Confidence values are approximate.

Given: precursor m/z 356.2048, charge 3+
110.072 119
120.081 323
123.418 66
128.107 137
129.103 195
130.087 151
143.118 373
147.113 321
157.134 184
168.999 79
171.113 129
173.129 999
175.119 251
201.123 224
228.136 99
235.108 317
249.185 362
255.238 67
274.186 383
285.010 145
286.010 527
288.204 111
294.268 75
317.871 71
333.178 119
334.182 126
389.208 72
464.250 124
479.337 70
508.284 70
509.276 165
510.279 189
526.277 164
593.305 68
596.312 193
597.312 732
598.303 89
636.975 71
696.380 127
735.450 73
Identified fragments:
* 175.119 = y1 +R
* 274.186 = y2 +V
* 389.208 = y3 +D
* 526.277 = y4 +H
* 696.380 = y6 +GI
* 201.123 = b2 +SI
* 173.129 = a2
* 228.136 = GLG internal
* 110.072 = imm H
Candidate sequences:
1. SIGLGIHDVR (prob. 0.99)
PTMs: none; Calculated monoisotopic mass: 1065.5931 Da; Precursor error: -0.5 ppm; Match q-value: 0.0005; Neutral mass: 1065.593 Da; Residues the ladder does not order: S1-I2, G3-L4, G5-I6

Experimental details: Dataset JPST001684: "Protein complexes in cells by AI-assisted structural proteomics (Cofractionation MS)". The sample derives from Bacillus subtilis subsp. subtilis str. 168. The peptides result from digestion with trypsin. MS used: Q Exactive.